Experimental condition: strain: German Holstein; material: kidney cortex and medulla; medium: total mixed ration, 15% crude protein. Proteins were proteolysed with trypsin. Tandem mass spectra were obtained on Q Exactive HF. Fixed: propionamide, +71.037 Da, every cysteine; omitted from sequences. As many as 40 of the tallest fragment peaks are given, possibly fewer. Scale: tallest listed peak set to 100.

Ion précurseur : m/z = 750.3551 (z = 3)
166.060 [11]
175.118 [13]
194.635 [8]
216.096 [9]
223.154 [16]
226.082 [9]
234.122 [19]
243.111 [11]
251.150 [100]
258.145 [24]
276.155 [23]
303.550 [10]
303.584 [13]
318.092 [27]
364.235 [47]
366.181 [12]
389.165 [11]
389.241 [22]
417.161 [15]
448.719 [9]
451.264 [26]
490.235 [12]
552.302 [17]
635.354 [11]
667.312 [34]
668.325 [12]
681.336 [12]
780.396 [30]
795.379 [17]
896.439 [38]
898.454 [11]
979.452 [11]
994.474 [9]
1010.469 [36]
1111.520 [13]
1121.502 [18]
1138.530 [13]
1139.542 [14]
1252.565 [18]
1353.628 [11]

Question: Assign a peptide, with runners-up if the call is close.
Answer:
  LHISPSNM(ox)TNQNTNEYLEK (very high, 99%)

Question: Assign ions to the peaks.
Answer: y2 +EK 276.155 | y3 +L 389.241 | y4 +Y 552.302 | y5 +E 681.336 | y6 +N 795.379 | y8 +NT 1010.469 | y9 +Q 1138.530 | y10 +N 1252.565 | b2 +LH 251.150 | b3 +I 364.235 | b4 +S 451.264 | b6 +PS 635.354 | b8 +NM(ox) 896.439 | b8++ 448.719 | b10 +TN 1111.520 | b12 +QN 1353.628 | y2-H2O 258.145 | y9-NH3 1121.502 | y11-H2O++ 668.325 | b9-H2O 979.452 | b9-H2O++ 490.235 | a2 223.154 | internal TN 216.096 | internal NQ 243.111 | y9 iso1 1139.542

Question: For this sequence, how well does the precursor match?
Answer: The computed m/z is 750.3549; the error is therefore +0.2 ppm.

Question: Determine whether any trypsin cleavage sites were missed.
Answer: The peptide contains none.